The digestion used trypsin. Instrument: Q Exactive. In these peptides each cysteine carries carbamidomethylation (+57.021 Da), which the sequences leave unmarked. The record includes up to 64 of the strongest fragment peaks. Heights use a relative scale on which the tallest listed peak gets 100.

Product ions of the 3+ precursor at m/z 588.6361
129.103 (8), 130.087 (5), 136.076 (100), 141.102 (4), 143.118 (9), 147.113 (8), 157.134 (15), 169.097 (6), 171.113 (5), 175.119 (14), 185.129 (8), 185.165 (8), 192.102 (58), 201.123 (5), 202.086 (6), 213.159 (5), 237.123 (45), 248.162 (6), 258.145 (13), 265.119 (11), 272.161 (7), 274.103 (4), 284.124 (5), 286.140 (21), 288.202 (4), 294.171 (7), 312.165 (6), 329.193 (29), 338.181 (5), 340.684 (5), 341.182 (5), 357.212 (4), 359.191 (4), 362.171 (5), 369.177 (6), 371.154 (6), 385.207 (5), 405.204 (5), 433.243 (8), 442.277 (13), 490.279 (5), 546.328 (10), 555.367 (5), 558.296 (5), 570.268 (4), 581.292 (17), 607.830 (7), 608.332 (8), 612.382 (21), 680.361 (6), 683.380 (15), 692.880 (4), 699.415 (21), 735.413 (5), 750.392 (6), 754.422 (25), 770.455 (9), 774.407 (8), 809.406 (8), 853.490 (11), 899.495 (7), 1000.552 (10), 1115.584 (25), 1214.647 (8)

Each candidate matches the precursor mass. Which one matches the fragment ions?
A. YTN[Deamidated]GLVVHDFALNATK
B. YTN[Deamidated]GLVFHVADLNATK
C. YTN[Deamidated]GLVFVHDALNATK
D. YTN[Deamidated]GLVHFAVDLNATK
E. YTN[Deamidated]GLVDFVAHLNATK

Option: E; peptide: YTN[Deamidated]GLVDFVAHLNATK. b and y ions matched in the spectrum: 12 for A, 12 for B, 12 for C, 12 for D and 16 for E.

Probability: 98%
Peak labels: y1 (147.113); y2 (248.162); y4 (433.243); y5 (546.328); y6 (683.380); y7 (754.422); y8 (853.490); y9 (1000.552); y10 (1115.584); y10^2+ (558.296); y11 (1214.647); y11^2+ (607.830); y13^2+ (692.880); y14^2+ (750.392); b2 (265.119); b15^2+ (809.406); y1-H2O (129.103); y1-NH3 (130.087); a2 (237.123); internal GL-CO (143.118); internal GL (171.113); internal LV-CO (185.165); internal LV (213.159); internal TN[Deamidated]G (274.103); internal N[Deamidated]GL (286.140); internal VDF (362.171); internal N[Deamidated]GLV (385.207); immonium Y (136.076); y11^2+ isotope (608.332)